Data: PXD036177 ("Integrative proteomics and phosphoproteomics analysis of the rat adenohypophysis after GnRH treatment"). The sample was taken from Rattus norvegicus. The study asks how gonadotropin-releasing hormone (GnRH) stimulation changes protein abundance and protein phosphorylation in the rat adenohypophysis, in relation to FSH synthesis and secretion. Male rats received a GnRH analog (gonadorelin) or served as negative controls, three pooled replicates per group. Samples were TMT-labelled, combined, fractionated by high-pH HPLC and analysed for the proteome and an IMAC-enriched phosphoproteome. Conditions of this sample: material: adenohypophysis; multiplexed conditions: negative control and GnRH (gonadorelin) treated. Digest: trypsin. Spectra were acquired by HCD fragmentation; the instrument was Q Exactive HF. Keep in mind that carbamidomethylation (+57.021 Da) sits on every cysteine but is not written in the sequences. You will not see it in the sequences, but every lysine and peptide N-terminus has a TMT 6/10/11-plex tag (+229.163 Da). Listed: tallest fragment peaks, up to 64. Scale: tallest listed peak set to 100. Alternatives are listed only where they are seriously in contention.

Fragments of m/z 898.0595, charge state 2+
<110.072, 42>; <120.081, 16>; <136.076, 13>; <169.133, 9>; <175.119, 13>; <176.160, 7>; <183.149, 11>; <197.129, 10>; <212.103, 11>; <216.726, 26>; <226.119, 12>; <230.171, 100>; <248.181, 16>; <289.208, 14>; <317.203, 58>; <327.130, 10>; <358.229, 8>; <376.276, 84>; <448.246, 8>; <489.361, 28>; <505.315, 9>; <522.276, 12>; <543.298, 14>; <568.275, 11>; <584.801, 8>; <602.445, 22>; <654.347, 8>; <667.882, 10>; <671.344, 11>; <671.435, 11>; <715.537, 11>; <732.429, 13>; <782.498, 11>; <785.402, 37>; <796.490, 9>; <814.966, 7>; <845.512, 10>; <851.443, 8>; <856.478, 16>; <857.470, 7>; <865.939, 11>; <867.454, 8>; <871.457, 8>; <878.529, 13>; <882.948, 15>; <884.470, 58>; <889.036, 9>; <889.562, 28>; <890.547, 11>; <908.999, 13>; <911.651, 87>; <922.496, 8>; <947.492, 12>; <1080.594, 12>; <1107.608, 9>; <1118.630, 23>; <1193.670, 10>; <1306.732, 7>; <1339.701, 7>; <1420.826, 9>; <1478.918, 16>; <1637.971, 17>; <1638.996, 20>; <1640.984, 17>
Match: SPEQNVPVILLK (high, 99%)
Formula: C77[13C]8H145N17[15N]2O22; Bond coverage: 8 of 11; Protein: IQ calmodulin-binding motif-containing protein 1 (Iqcb1, A0A8I5ZLP5); Position in protein: 20-31
Fragment ions: internal-VP-CO at 169.133; internal-VP at 197.129; cleaved tag at 230.171; a1 at 289.208; b1 at 317.203; y1 at 376.276; y2 at 489.361; b3 at 543.298; internal-PEQNV at 568.275; y3 at 602.445; b5 at 785.402; a6 at 856.478; b6 at 884.470; y6 at 911.651; b8 at 1080.594; b9 at 1193.670; y11 at 1478.918